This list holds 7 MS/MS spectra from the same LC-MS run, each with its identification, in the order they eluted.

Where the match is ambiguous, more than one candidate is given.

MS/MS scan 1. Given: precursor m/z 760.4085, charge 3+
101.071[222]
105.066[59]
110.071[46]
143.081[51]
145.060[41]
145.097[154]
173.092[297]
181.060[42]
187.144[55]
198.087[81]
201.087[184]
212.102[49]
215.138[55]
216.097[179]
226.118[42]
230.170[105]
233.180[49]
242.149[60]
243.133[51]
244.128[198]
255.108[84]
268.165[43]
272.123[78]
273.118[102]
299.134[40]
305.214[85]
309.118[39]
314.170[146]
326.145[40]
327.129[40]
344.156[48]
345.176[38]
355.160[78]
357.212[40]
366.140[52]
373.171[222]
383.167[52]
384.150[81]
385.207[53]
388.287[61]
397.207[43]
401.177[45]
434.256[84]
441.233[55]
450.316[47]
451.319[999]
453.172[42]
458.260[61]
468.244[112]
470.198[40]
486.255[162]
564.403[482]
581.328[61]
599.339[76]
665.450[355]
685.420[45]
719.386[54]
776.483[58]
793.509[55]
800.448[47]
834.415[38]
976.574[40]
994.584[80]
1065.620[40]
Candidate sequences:
1) TAAELLQSQGSQAGGSQTLK[+304.2071] (0.99)
Mods: a TMTpro tag on K20
Theoretical neutral mass: 2278.2089 Da
Ions assigned:
101.071[222] "imm(Q)"
105.066[59] "none"
110.071[46] "none"
143.081[51] "internal-AA"
145.060[41] "internal-GS"
145.097[154] "a2"
173.092[297] "b2"
181.060[42] "none"
187.144[55] "internal-TL-CO"
198.087[81] "internal-QS-H2O"
201.087[184] "internal-AE"
212.102[49] "none"
215.138[55] "internal-TL"
216.097[179] "internal-QS"
226.118[42] "b3-H2O"
230.170[105] "none"
233.180[49] "none"
242.149[60] "internal-LQ"
243.133[51] "internal-EL"
244.128[198] "b3"
255.108[84] "internal-SQG-H2O"
268.165[43] "none"
272.123[78] "internal-AAE"
273.118[102] "internal-SQG"
299.134[40] "none"
305.214[85] "whole tag"
309.118[39] "none"
314.170[146] "internal-AEL"
326.145[40] "internal-QSQ-H2O"
327.129[40] "none"
344.156[48] "internal-QSQ"
345.176[38] "a4"
355.160[78] "b4-H2O"
357.212[40] "none"
366.140[52] "none"
373.171[222] "b4"
383.167[52] "none"
384.150[81] "none"
385.207[53] "internal-AAEL"
388.287[61] "none"
397.207[43] "none"
401.177[45] "internal-QSQG"
434.256[84] "none"
441.233[55] "none"
450.316[47] "none"
451.319[999] "y1"
453.172[42] "none"
458.260[61] "a5"
468.244[112] "b5-H2O"
470.198[40] "none"
486.255[162] "b5"
564.403[482] "y2"
581.328[61] "b6-H2O"
599.339[76] "b6"
665.450[355] "y3"
685.420[45] "none"
719.386[54] "none"
776.483[58] "y4-NH3"
793.509[55] "y4"
800.448[47] "none"
834.415[38] "none"
976.574[40] "y7-H2O"
994.584[80] "y7"
1065.620[40] "y8"

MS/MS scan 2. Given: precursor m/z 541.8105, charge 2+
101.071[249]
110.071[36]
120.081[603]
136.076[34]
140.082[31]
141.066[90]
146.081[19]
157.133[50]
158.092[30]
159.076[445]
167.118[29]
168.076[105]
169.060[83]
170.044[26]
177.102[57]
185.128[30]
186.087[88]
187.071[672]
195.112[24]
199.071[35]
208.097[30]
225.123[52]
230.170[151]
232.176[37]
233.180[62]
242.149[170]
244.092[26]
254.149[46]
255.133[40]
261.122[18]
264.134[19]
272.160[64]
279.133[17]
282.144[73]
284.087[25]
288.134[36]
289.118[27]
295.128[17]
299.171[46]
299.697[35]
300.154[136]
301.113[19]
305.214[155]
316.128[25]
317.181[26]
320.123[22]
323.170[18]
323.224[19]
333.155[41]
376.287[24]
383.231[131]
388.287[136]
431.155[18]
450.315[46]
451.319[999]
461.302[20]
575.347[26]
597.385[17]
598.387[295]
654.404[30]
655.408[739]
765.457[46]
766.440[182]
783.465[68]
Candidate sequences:
1) DALQGFK[+304.2071] (0.98)
Mods: a TMTpro tag on K7
Theoretical neutral mass: 1081.6092 Da
Ions assigned:
101.071[249] "imm(Q)"
110.071[36] "none"
120.081[603] "imm(F)"
136.076[34] "none"
140.082[31] "none"
141.066[90] "none"
146.081[19] "none"
157.133[50] "internal-AL-CO"
158.092[30] "internal-QG-CO"
159.076[445] "a2"
167.118[29] "none"
168.076[105] "none"
169.060[83] "b2-H2O"
170.044[26] "none"
177.102[57] "none"
185.128[30] "internal-AL"
186.087[88] "internal-QG"
187.071[672] "b2"
195.112[24] "none"
199.071[35] "none"
208.097[30] "none"
225.123[52] "none"
230.170[151] "none"
232.176[37] "none"
233.180[62] "none"
242.149[170] "internal-LQ"
244.092[26] "none"
254.149[46] "none"
255.133[40] "none"
261.122[18] "none"
264.134[19] "none"
272.160[64] "a3"
279.133[17] "none"
282.144[73] "b3-H2O"
284.087[25] "none"
288.134[36] "none"
289.118[27] "none"
295.128[17] "none"
299.171[46] "internal-LQG"
299.697[35] "none"
300.154[136] "b3"
301.113[19] "none"
305.214[155] "whole tag"
316.128[25] "none"
317.181[26] "none"
320.123[22] "none"
323.170[18] "none"
323.224[19] "none"
333.155[41] "internal-QGF"
376.287[24] "none"
383.231[131] "none"
388.287[136] "none"
431.155[18] "none"
450.315[46] "none"
451.319[999] "y1"
461.302[20] "none"
575.347[26] "none"
597.385[17] "none"
598.387[295] "y2"
654.404[30] "none"
655.408[739] "y3"
765.457[46] "y4-H2O"
766.440[182] "y4-NH3"
783.465[68] "y4"

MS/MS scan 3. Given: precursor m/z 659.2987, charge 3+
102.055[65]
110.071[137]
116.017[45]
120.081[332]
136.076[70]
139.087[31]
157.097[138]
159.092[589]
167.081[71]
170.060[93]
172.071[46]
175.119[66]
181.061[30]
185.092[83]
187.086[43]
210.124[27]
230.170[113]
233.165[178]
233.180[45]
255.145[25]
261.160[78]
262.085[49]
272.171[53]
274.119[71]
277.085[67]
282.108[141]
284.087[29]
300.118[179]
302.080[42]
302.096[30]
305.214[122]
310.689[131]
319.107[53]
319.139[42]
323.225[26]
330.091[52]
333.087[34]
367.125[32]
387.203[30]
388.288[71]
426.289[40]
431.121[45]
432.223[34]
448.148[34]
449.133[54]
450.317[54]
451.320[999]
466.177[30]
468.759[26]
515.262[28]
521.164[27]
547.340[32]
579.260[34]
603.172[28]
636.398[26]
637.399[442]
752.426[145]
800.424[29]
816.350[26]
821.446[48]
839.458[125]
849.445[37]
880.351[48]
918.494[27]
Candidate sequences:
1) LFGNM[+15.9949]EGDC[+57.0215]PSDWK[+304.2071] (0.99)
Mods: oxidation on M5, carbamidomethylation on C9 and a TMTpro tag on K14
Theoretical neutral mass: 1974.8776 Da
Ions assigned:
102.055[65] "imm(E)"
110.071[137] "none"
116.017[45] "none"
120.081[332] "imm(F)"
136.076[70] "none"
139.087[31] "none"
157.097[138] "internal-PS-CO"
159.092[589] "imm(W)"
167.081[71] "internal-PS-H2O"
170.060[93] "none"
172.071[46] "internal-GN"
175.119[66] "none"
181.061[30] "none"
185.092[83] "internal-PS"
187.086[43] "none"
210.124[27] "none"
230.170[113] "none"
233.165[178] "a2"
233.180[45] "none"
255.145[25] "none"
261.160[78] "b2"
262.085[49] "internal-NM[+15.9949]"
272.171[53] "none"
274.119[71] "none"
277.085[67] "internal-M[+15.9949]E"
282.108[141] "internal-PSD-H2O"
284.087[29] "internal-EGD-H2O"
300.118[179] "internal-PSD"
302.080[42] "none"
302.096[30] "internal-EGD"
305.214[122] "whole tag"
310.689[131] "y2-NH3++"
319.107[53] "internal-GNM[+15.9949]"
319.139[42] "internal-FGN"
323.225[26] "none"
330.091[52] "none"
333.087[34] "internal-GDC[+57.0215]"
367.125[32] "none"
387.203[30] "none"
388.288[71] "none"
426.289[40] "none"
431.121[45] "none"
432.223[34] "b4"
448.148[34] "internal-GNM[+15.9949]E"
449.133[54] "internal-M[+15.9949]EGD"
450.317[54] "none"
451.320[999] "y1"
466.177[30] "internal-FGNM[+15.9949]"
468.759[26] "y5++"
515.262[28] "b5-CH4SO"
521.164[27] "none"
547.340[32] "none"
579.260[34] "b5"
603.172[28] "none"
636.398[26] "none"
637.399[442] "y2"
752.426[145] "y3"
800.424[29] "none"
816.350[26] "b8-CH4SO"
821.446[48] "y4-H2O"
839.458[125] "y4"
849.445[37] "none"
880.351[48] "b8"
918.494[27] "y5-H2O"

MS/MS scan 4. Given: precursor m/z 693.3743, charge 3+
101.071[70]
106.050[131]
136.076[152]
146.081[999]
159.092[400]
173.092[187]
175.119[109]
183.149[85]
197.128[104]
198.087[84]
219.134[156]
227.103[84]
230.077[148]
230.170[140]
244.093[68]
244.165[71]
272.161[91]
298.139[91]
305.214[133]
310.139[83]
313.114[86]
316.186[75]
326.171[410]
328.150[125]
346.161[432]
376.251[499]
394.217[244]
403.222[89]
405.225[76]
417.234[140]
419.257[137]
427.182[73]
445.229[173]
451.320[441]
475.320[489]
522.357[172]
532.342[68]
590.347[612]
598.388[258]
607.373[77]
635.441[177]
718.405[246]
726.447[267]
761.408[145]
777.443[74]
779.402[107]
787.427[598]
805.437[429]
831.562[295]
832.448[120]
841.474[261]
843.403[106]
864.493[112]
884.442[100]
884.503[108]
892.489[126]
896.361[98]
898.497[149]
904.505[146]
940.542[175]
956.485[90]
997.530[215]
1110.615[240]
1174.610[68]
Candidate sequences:
1) [+304.2071]-AVDQSVLLM[+15.9949]RPEAELS (0.99)
Mods: a TMTpro tag on the N-terminus and oxidation on M9
Theoretical neutral mass: 2077.1050 Da
Ions assigned:
101.071[70] "imm(Q)"
106.050[131] "y1"
136.076[152] "none"
146.081[999] "none"
159.092[400] "none"
173.092[187] "none"
175.119[109] "none"
183.149[85] "none"
197.128[104] "none"
198.087[84] "none"
219.134[156] "y2"
227.103[84] "none"
230.077[148] "none"
230.170[140] "none"
244.093[68] "none"
244.165[71] "none"
272.161[91] "none"
298.139[91] "internal-PEA"
305.214[133] "whole tag"
310.139[83] "none"
313.114[86] "none"
316.186[75] "none"
326.171[410] "none"
328.150[125] "none"
346.161[432] "none"
376.251[499] "b1"
394.217[244] "none"
403.222[89] "none"
405.225[76] "none"
417.234[140] "none"
419.257[137] "none"
427.182[73] "internal-PEAE"
445.229[173] "none"
451.320[441] "none"
475.320[489] "b2"
522.357[172] "none"
532.342[68] "none"
590.347[612] "b3"
598.388[258] "none"
607.373[77] "none"
635.441[177] "none"
718.405[246] "b4"
726.447[267] "none"
761.408[145] "none"
777.443[74] "a5"
779.402[107] "none"
787.427[598] "b5-H2O"
805.437[429] "b5"
831.562[295] "none"
832.448[120] "none"
841.474[261] "none"
843.403[106] "none"
864.493[112] "none"
884.442[100] "y8-CH4SO"
884.503[108] "none"
892.489[126] "none"
896.361[98] "none"
898.497[149] "none"
904.505[146] "b6"
940.542[175] "none"
956.485[90] "none"
997.530[215] "y9-CH4SO"
1110.615[240] "y10-CH4SO"
1174.610[68] "y10"

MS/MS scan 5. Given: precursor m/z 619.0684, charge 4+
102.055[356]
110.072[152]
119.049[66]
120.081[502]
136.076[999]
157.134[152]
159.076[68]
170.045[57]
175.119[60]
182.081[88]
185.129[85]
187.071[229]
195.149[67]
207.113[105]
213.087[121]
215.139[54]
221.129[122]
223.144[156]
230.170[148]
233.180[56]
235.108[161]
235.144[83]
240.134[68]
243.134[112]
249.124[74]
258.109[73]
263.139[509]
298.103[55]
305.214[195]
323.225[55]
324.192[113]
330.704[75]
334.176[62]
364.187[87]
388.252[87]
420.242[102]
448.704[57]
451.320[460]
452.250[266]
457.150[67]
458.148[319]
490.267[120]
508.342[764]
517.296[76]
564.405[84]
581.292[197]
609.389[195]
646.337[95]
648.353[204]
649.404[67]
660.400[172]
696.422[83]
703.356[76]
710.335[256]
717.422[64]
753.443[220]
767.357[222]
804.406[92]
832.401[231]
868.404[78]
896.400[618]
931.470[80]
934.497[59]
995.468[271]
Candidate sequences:
1) [+304.2071]-M[+15.9949]EEGEVYAIETFGSTGK[+304.2071] with an M+1 precursor (0.99)
Mods: a TMTpro tag on the N-terminus, oxidation on M1 and a TMTpro tag on K17
Theoretical neutral mass: 2471.2387 Da
Ions assigned:
102.055[356] "imm(E)"
110.072[152] "none"
119.049[66] "none"
120.081[502] "imm(F)"
136.076[999] "imm(Y)"
157.134[152] "internal-AI-CO"
159.076[68] "internal-TG"
170.045[57] "none"
175.119[60] "none"
182.081[88] "none"
185.129[85] "internal-AI"
187.071[229] "internal-EG"
195.149[67] "none"
207.113[105] "internal-YA-CO"
213.087[121] "none"
215.139[54] "internal-IE-CO"
221.129[122] "internal-TF-CO"
223.144[156] "none"
230.170[148] "none"
233.180[56] "none"
235.108[161] "internal-YA"
235.144[83] "internal-VY-CO"
240.134[68] "none"
243.134[112] "internal-IE"
249.124[74] "internal-TF"
258.109[73] "none"
263.139[509] "internal-VY"
298.103[55] "none"
305.214[195] "whole tag"
323.225[55] "none"
324.192[113] "none"
330.704[75] "none"
334.176[62] "internal-VYA"
364.187[87] "none"
388.252[87] "none"
420.242[102] "none"
448.704[57] "none"
451.320[460] "y1"
452.250[266] "b1"
457.150[67] "none"
458.148[319] "none"
490.267[120] "none"
508.342[764] "y2"
517.296[76] "b2-CH4SO"
564.405[84] "none"
581.292[197] "b2"
609.389[195] "y3"
646.337[95] "b3-CH4SO"
648.353[204] "none"
649.404[67] "none"
660.400[172] "none"
696.422[83] "y4"
703.356[76] "b4-CH4SO"
710.335[256] "b3"
717.422[64] "none"
753.443[220] "y5"
767.357[222] "b4"
804.406[92] "none"
832.401[231] "b5-CH4SO"
868.404[78] "a5"
896.400[618] "b5"
931.470[80] "b6-CH4SO"
934.497[59] "none"
995.468[271] "b6"

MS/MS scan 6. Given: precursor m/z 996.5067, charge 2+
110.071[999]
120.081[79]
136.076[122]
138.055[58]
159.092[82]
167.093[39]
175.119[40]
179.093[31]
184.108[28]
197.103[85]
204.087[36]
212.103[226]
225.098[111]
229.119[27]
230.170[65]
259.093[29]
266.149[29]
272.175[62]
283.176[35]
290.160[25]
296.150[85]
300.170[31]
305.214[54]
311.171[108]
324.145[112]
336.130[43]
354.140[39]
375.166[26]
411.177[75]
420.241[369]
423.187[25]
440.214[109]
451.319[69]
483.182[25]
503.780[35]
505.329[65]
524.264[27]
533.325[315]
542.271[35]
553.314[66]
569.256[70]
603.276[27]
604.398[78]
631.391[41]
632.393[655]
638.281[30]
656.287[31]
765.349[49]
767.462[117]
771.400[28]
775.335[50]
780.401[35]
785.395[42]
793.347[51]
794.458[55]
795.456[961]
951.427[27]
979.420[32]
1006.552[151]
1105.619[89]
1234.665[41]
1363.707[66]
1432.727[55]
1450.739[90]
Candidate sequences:
1) [+304.2071]-DIVYPNVEESHWLS (0.99)
Mods: a TMTpro tag on the N-terminus
Theoretical neutral mass: 1990.9961 Da
Ions assigned:
110.071[999] "imm(H)"
120.081[79] "none"
136.076[122] "imm(Y)"
138.055[58] "none"
159.092[82] "imm(W)"
167.093[39] "none"
175.119[40] "none"
179.093[31] "none"
184.108[28] "internal-PN-CO"
197.103[85] "internal-SH-CO"
204.087[36] "none"
212.103[226] "internal-PN"
225.098[111] "internal-SH"
229.119[27] "internal-VE"
230.170[65] "none"
259.093[29] "internal-EE"
266.149[29] "none"
272.175[62] "internal-WL-CO"
283.176[35] "none"
290.160[25] "none"
296.150[85] "internal-HW-CO"
300.170[31] "internal-WL"
305.214[54] "whole tag"
311.171[108] "internal-PNV"
324.145[112] "internal-HW"
336.130[43] "internal-ESH-H2O"
354.140[39] "internal-ESH"
375.166[26] "internal-YPN"
411.177[75] "internal-SHW"
420.241[369] "b1"
423.187[25] "none"
440.214[109] "internal-PNVE"
451.319[69] "none"
483.182[25] "internal-EESH"
503.780[35] "none"
505.329[65] "a2"
524.264[27] "y4-H2O"
533.325[315] "b2"
542.271[35] "y4"
553.314[66] "none"
569.256[70] "internal-PNVEE"
603.276[27] "none"
604.398[78] "a3"
631.391[41] "none"
632.393[655] "b3"
638.281[30] "none"
656.287[31] "internal-PNVEES"
765.349[49] "none"
767.462[117] "a4"
771.400[28] "none"
775.335[50] "none"
780.401[35] "none"
785.395[42] "b11-H2O++"
793.347[51] "none"
794.458[55] "none"
795.456[961] "b4"
951.427[27] "none"
979.420[32] "none"
1006.552[151] "b6"
1105.619[89] "b7"
1234.665[41] "b8"
1363.707[66] "b9"
1432.727[55] "b10-H2O"
1450.739[90] "b10"

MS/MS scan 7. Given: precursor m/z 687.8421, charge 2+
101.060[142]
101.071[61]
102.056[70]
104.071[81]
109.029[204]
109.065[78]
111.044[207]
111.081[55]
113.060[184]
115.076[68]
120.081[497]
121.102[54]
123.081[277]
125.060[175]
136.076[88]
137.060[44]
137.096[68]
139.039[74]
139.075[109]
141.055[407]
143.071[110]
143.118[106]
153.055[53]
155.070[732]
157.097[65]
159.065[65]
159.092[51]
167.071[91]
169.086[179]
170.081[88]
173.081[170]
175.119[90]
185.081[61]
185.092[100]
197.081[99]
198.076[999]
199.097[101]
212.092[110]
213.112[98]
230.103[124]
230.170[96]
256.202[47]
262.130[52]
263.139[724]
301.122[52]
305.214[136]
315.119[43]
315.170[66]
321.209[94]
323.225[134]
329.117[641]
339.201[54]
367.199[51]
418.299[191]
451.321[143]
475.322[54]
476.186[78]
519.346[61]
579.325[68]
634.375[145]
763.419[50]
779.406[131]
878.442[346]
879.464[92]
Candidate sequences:
1) [+304.2071]-LTDEDFSPF (0.99)
Mods: a TMTpro tag on the N-terminus
Theoretical neutral mass: 1373.6676 Da
Ions assigned:
101.060[142] "none"
101.071[61] "none"
102.056[70] "imm(E)"
104.071[81] "none"
109.029[204] "none"
109.065[78] "none"
111.044[207] "none"
111.081[55] "none"
113.060[184] "none"
115.076[68] "none"
120.081[497] "imm(F)"
121.102[54] "none"
123.081[277] "none"
125.060[175] "none"
136.076[88] "none"
137.060[44] "none"
137.096[68] "none"
139.039[74] "none"
139.075[109] "none"
141.055[407] "none"
143.071[110] "none"
143.118[106] "none"
153.055[53] "none"
155.070[732] "none"
157.097[65] "none"
159.065[65] "none"
159.092[51] "none"
167.071[91] "none"
169.086[179] "none"
170.081[88] "none"
173.081[170] "none"
175.119[90] "none"
185.081[61] "none"
185.092[100] "none"
197.081[99] "none"
198.076[999] "none"
199.097[101] "none"
212.092[110] "none"
213.112[98] "none"
230.103[124] "none"
230.170[96] "none"
256.202[47] "none"
262.130[52] "none"
263.139[724] "y2"
301.122[52] "none"
305.214[136] "whole tag"
315.119[43] "none"
315.170[66] "none"
321.209[94] "none"
323.225[134] "none"
329.117[641] "none"
339.201[54] "none"
367.199[51] "none"
418.299[191] "b1"
451.321[143] "none"
475.322[54] "none"
476.186[78] "none"
519.346[61] "b2"
579.325[68] "none"
634.375[145] "b3"
763.419[50] "b4"
779.406[131] "none"
878.442[346] "b5"
879.464[92] "none"

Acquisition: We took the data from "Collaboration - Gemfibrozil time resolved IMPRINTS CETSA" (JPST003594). Organism: Homo sapiens. Recorded for this sample: strain: PC3; fraction: 5. The proteins were cleaved with trypsin. Spectra were acquired by HCD fragmentation; the instrument was Q Exactive.